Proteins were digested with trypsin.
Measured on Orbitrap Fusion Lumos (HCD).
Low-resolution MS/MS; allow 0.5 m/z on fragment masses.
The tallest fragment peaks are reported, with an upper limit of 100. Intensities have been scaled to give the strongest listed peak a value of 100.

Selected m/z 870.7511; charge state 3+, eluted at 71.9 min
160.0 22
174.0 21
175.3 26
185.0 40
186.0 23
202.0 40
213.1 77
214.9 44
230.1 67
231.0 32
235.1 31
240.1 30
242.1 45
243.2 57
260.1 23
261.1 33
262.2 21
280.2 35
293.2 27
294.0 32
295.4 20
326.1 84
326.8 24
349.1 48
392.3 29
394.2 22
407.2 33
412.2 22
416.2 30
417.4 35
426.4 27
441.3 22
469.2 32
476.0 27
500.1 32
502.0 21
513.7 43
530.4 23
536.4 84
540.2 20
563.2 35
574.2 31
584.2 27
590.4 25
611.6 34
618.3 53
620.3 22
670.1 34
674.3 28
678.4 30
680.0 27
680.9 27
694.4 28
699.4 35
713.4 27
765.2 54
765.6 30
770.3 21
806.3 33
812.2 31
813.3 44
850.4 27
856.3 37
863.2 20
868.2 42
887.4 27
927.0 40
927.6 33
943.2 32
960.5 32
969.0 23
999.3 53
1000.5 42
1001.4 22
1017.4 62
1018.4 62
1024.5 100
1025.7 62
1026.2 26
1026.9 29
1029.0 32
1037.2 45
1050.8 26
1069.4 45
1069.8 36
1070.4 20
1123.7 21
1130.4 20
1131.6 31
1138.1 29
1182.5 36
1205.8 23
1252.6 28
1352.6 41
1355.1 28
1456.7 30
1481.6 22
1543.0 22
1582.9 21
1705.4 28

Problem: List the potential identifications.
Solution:
* STHEEQSSMIQTQVPDIYEFLK | 99%

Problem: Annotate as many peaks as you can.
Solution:
m/z 1024.5: y8
m/z 326.1: b3
m/z 536.4: y4
m/z 1025.7: y8 isotope
m/z 1017.4: b9
m/z 1352.6: y11
m/z 699.4: y5
m/z 927.6: y7
m/z 407.2: y3
m/z 584.2: b5
m/z 260.1: y2
m/z 1123.7: y9
m/z 863.2: y14^2
m/z 1130.4: b10

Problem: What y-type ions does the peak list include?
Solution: y2, y3, y4, y5, y7, y8, y9, y11 and y14.